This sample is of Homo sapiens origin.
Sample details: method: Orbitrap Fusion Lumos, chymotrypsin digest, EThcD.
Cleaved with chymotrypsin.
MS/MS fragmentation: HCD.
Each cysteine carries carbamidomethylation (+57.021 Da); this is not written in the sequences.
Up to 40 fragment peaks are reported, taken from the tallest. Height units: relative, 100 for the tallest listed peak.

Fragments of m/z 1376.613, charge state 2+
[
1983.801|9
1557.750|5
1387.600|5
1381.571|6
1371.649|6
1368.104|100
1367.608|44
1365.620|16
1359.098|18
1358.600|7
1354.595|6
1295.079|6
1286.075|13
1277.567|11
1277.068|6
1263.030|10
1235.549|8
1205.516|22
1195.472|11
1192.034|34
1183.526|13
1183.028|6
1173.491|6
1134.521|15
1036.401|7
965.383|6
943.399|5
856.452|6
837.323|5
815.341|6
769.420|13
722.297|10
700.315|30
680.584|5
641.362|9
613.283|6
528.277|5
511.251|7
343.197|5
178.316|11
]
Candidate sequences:
1) KVDNALQSGNSQESVTEQDSKDSTY with a sodium ion in place of a proton (+21.982 Da) (unlocalised) (prob. 90%)
Neutral mass: 2751.211 Da
Peak annotations:
| m/z | ion |
|---|---|
| 613.283 | y5 |
| 700.315 | y6 |
| 815.341 | y7 |
| 943.399 | y8 |
| 1195.472 | y10 |
| 1381.571 | y12 |
| 1983.801 | y18 |
| 1205.516 | y22++ |
| 1263.030 | y23++ |
| 343.197 | b3 |
| 528.277 | b5 |
| 641.362 | b6 |
| 769.420 | b7 |
| 856.452 | b8 |
| 1371.649 | b13 |
| 1557.750 | b15 |
| 1134.521 | b21++ |
| 1192.034 | b22++ |
| 1235.549 | b23++ |
| 1286.075 | b24++ |
| 511.251 | b5-NH3 |
| 1183.028 | b22-H2O++ |
| 1183.526 | b22-NH3++ |
| 1277.068 | b24-H2O++ |
| 1277.567 | b24-NH3++ |
| 1367.608 | precursor-H2O++ |
| 1368.104 | precursor-NH3++ |